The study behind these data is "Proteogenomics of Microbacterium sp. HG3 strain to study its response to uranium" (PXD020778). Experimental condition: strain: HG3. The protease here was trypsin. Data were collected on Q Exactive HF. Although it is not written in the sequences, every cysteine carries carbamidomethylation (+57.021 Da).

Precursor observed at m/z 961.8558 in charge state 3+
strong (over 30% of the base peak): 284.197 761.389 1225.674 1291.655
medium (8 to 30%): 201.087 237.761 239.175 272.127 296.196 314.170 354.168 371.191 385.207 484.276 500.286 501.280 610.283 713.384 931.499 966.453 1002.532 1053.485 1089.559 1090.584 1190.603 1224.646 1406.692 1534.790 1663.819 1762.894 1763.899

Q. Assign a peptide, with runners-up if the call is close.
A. AVLAEATGLPVVVEKDTTSAAVGELWTR (prob. 99%)

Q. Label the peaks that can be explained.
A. internal AE (201.087), b3 (284.197), internal PVV (296.196), internal LAE (314.170), internal LAEA (385.207), b5 (484.276), b8 (713.384), y6 (761.389), y8 (931.499), y9 (1002.532), y10 (1089.559), b23^2+ (1090.584), y11 (1190.603), y12 (1291.655), y13 (1406.692), y14 (1534.790), y15 (1663.819), y16 (1762.894), y16 M+1 (1763.899)